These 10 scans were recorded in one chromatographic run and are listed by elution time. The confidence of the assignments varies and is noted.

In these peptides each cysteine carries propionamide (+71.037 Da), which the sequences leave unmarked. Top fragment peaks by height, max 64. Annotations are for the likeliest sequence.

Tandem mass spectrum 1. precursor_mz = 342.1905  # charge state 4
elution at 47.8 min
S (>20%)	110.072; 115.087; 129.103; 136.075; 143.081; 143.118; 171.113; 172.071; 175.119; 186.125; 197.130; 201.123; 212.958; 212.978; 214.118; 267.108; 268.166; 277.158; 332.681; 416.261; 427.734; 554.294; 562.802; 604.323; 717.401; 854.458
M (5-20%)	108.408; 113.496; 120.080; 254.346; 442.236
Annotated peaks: 175.119 y1 | 604.323 y4 | 717.401 y5 | 854.458 y6 | 427.734 y6++ | 562.802 y9++ | 143.081 b2 | 554.294 y9-NH3++ | 115.087 a2 | 143.118 AV-CO internal | 171.113 AV internal | 172.071 NG internal | 186.125 VN-CO internal | 214.118 VN internal | 110.072 imm H | 136.075 imm Y
Leading candidate: AAVNGVHLH[+15.9949]YLR [0.70]

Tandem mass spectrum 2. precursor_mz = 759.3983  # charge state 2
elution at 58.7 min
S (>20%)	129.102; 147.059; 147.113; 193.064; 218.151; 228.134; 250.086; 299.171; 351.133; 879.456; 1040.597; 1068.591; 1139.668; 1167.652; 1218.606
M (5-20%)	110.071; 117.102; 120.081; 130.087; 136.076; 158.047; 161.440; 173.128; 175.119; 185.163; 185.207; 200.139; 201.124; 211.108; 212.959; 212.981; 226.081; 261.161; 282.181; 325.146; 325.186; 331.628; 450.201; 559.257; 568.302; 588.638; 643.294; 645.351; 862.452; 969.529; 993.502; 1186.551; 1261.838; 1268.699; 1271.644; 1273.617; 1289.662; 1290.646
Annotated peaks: 193.064 y1 | 250.086 y2 | 351.133 y3 | 450.201 y4 | 1290.646 y11 | 228.134 b2 | 645.351 b5 | 969.529 b8 | 1068.591 b9 | 1167.652 b10 | 1268.699 b11 | 1273.617 y11-NH3 | 211.108 b2-NH3 | 325.146 b3-NH3 | 200.139 a2 | 1040.597 a9 | 1139.668 a10 | 173.128 VT-CO internal | 201.124 VT internal | 325.186 PNI internal | 120.081 imm F
Leading candidate: INNFRPNIVVTGC [0.99]

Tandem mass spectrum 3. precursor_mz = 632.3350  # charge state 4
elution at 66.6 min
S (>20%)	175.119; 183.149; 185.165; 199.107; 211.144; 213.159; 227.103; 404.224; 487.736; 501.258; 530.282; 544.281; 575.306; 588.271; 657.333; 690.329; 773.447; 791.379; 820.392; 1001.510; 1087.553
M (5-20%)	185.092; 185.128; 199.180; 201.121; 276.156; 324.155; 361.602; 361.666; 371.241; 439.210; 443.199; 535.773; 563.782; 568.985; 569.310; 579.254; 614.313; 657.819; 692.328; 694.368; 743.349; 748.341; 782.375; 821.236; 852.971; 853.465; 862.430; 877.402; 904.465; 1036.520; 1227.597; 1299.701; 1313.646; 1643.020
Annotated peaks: 276.156 y2 | 575.306 y5 | 690.329 y6 | 791.379 y7 | 904.465 y8 | 1001.510 y9 | 501.258 y9++ | 1227.597 y11 | 614.313 y11++ | 213.159 b2 | 1299.701 b12 | 185.165 a2 | 324.155 PEP internal | 579.254 PSQEH internal
Leading candidate: VIPSQEHLQGPLPEPITN[+0.9840]GEIEK [0.90]

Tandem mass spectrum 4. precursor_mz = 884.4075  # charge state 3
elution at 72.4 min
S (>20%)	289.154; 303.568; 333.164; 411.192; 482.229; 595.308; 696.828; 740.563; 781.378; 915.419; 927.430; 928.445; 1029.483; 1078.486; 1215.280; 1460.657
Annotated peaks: 411.192 y3 | 482.229 y4 | 595.308 y5 | 781.378 y7 | 928.445 y8 | 1029.483 y9 | 1460.657 y13 | 915.419 b10 | 1078.486 b11 | 289.154 y5-H2O++
Leading candidate: TGIEQGSNAGYLSESQTFGELAM[+31.9898]TK [0.40]

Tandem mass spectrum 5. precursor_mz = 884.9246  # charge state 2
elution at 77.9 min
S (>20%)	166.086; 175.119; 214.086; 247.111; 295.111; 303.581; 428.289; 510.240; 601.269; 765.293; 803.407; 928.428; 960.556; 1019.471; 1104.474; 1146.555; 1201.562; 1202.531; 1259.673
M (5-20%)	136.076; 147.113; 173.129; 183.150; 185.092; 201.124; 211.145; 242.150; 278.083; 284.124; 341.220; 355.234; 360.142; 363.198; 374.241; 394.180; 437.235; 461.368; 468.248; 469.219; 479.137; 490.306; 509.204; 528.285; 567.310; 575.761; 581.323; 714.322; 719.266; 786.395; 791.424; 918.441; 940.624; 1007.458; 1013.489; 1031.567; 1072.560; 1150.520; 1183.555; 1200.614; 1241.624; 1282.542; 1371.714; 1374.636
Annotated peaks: 147.113 y1 | 374.241 y3 | 803.407 y7 | 918.441 y8 | 1146.555 y10 | 1374.636 y12 | 295.111 b2 | 394.180 b3 | 509.204 b4 | 786.395 y7-NH3 | 1241.624 y11-H2O
Leading candidate: FM[+15.9949]VDIDLDPGCTLNK isolated at M+1 [0.99]

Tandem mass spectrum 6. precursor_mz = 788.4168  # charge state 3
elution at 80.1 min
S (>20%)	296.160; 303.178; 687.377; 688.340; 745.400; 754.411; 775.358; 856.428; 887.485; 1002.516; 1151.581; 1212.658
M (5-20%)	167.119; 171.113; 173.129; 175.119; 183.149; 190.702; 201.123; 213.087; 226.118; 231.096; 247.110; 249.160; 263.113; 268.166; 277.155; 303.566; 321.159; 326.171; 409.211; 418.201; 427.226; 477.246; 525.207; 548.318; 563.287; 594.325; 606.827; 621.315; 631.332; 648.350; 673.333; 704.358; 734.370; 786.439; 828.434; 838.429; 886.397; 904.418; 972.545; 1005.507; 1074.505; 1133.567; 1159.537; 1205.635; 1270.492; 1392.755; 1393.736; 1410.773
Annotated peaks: 175.119 y1 | 303.178 y2 | 418.201 y3 | 687.377 y6 | 786.439 y7 | 887.485 y8 | 1002.516 y9 | 1212.658 y11 | 606.827 y11++ | 1410.773 y13 | 754.411 y14++ | 263.113 b2 | 631.332 b6 | 688.340 b7 | 856.428 b9 | 477.246 b10++ | 1151.581 b12 | 648.350 y12-H2O++ | 1392.755 y13-H2O | 1393.736 y13-NH3 | 745.400 y14-H2O++ | 838.429 b9-H2O | 1133.567 b12-H2O | 828.434 a9 | 171.113 GL internal | 173.129 TV-CO internal | 201.123 TV internal | 226.118 GPA internal | 296.160 PPT internal | 326.171 PLD internal
Leading candidate: [+27.9949]-PHPLTGGPAPPTPLDTVGLVDQR [0.80]

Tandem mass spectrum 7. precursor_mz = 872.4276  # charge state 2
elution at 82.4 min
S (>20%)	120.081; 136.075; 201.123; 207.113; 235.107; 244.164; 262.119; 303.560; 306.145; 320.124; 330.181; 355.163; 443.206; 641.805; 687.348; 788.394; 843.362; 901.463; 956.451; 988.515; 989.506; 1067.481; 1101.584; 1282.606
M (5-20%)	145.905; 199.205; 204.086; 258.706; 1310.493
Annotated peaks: 443.206 y3 | 843.362 y6 | 956.451 y7 | 1282.606 y10 | 641.805 y10++ | 201.123 b2 | 788.394 b7 | 901.463 b8 | 1067.481 y8-NH3 | 330.181 b3-H2O | 120.081 imm F
Leading candidate: LSFNPTQLE[+14.0157]EQCHI [0.20]; or LSFNPTQLEE[+14.0157]QCHI [0.20]
Positional isomers that this scan does not fully resolve.

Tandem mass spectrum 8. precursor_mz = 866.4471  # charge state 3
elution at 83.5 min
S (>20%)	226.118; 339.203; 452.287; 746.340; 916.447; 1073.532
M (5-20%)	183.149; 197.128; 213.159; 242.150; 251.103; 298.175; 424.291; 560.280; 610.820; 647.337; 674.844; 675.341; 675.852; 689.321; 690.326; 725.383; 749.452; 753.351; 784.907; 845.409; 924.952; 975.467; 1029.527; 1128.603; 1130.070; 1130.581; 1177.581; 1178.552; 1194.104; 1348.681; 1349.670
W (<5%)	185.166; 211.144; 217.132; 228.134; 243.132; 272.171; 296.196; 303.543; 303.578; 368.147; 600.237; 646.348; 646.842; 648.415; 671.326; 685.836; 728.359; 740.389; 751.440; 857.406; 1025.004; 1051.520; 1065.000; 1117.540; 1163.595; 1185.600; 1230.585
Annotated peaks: none
Leading candidate: no peptide assigned

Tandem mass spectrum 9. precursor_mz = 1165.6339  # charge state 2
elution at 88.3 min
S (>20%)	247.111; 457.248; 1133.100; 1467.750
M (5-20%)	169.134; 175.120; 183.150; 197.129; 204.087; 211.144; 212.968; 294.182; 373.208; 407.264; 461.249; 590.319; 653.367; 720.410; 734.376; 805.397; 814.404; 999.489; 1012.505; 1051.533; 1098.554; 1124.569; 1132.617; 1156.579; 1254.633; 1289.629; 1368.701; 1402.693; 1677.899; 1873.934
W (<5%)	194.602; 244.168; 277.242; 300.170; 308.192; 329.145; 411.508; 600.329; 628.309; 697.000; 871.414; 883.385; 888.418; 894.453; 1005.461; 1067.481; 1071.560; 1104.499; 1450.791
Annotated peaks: 247.111 y2 | 457.248 y4 | 653.367 y6 | 814.404 b7 | 871.414 b8 | 999.489 b9 | 1098.554 b10 | 1254.633 b12 | 1368.701 b13 | 1467.750 b14 | 734.376 b14++ | 1677.899 b16 | 169.134 VP-CO internal | 183.150 PI-CO internal | 197.129 VP internal | 211.144 PI internal | 294.182 PVP internal | 407.264 VPIP internal
Leading candidate: YSHLVDVGQVGVNVPIPVPLPM [0.90]

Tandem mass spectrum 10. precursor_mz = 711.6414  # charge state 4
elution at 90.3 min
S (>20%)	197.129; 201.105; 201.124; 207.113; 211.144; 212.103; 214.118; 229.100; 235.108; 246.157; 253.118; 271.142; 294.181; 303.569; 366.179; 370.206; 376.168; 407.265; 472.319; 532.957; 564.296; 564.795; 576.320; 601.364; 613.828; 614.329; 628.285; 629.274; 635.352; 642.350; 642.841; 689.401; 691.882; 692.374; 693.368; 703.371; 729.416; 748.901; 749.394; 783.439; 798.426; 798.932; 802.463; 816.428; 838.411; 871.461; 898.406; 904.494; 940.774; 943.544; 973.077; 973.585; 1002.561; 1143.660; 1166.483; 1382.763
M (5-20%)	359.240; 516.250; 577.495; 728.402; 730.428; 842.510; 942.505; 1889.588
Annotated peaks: 246.157 y2 | 359.240 y3 | 472.319 y4 | 601.364 y5 | 729.416 y6 | 842.510 y7 | 943.544 y8 | 1143.660 y10 | 973.077 y18++ | 898.406 b9 | 973.585 y18++ isotope
Leading candidate: APDAGQMQVPPGNPLLLSLTLQELLAR isolated at M+1 [0.85]

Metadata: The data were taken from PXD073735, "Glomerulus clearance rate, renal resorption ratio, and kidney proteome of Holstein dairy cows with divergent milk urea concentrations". The sample material stems from Bos taurus. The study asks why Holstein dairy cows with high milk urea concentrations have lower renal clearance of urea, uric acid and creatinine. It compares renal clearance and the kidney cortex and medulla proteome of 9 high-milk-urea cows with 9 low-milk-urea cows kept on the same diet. Enzyme: trypsin. MS instrument: Q Exactive HF.